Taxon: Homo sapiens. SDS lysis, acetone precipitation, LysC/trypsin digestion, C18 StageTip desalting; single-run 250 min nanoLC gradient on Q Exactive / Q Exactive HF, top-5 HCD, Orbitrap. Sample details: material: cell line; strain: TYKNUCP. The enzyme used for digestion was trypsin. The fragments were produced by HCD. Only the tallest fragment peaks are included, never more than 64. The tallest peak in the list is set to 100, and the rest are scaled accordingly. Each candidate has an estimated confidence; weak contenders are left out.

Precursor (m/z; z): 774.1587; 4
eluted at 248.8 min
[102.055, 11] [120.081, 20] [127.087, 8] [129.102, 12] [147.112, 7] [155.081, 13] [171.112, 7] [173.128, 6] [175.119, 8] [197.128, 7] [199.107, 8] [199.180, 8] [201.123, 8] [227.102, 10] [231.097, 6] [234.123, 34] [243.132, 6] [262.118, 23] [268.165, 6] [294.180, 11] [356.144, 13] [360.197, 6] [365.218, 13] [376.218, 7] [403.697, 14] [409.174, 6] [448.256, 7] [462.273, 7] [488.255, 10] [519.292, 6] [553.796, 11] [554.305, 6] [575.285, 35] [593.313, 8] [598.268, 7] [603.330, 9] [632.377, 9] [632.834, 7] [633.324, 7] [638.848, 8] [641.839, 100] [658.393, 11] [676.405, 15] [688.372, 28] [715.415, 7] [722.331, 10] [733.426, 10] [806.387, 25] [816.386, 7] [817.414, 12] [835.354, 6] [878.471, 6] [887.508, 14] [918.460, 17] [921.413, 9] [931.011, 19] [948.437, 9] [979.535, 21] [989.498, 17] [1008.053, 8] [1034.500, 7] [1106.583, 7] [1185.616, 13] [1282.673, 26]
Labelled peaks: 102.055 is immonium E, 120.081 is immonium F, 127.087 is internal GP-CO, 155.081 is internal GP, 171.112 is internal LG, 173.128 is internal SL-CO, 175.119 is y1, 197.128 is internal PV, 199.107 is internal TP, 201.123 is internal SL, 231.097 is internal TE, 234.123 is a2, 243.132 is internal EL, 262.118 is b2, 268.165 is internal LGP, 294.180 is internal PPV, 360.197 is y3, 365.218 is internal LGPP, 462.273 is internal PPPGL, 488.255 is y4, 575.285 is y5, 593.313 is y11^2, 632.834 is y12-H2O^2, 633.324 is y12-NH3^2, 641.839 is y12^2, 688.372 is y6, 817.414 is y7, 835.354 is b9-H2O, 918.460 is y8, 931.011 is y18^2, 948.437 is b10-H2O, 979.535 is y19^2, 989.498 is y9, 1008.053 is y20^2, 1185.616 is y11, 1282.673 is y12
Candidate peptides:
#1 NFSGTASTSLLGPPPGLLTPPVATELSQNAR 0.90
PTMs: none; Elemental formula: C136H221N37O45; Calculated mass: 3092.6142 Da; Precursor mass error: -2.8 ppm; Share of listed intensity explained: 67%; Backbone bonds with an ion: 14 of 30; Source protein: Cell cycle and apoptosis regulator protein 2 (CCAR2, Q8N163); Order taken from the database: N1-F2, S3-L11, P14-T19, P21-V22, N29-A30